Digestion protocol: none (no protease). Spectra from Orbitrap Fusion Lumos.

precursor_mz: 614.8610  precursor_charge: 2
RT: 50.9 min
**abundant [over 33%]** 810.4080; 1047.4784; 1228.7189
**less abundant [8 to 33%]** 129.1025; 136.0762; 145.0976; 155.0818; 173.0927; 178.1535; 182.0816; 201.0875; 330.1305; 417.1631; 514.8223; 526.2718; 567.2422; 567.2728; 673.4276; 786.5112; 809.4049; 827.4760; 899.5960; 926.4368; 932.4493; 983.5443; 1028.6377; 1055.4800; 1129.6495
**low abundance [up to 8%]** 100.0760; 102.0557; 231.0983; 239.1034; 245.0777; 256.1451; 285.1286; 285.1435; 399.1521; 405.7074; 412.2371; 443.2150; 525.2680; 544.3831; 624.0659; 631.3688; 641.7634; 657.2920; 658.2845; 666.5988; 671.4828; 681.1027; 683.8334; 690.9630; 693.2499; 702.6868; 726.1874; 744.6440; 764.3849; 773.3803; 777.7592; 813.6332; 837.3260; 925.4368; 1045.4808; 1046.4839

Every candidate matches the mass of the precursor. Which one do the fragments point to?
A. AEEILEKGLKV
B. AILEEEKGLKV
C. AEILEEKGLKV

Best fit: A
Matching b and y ions: 10 for A, 3 for B and 6 for C.

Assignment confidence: confident
Ion assignments: precursor (1228.7189), y7 (786.5112), a2 (173.0927), y9 (1028.6377), b2 (201.0875), b3 (330.1305), y6 (673.4276), y8 (899.5960), b9 (983.5443), y9++ (514.8223), b4 (443.2150), imm. E (102.0557), y1-H2O (100.0760), y5 (544.3831)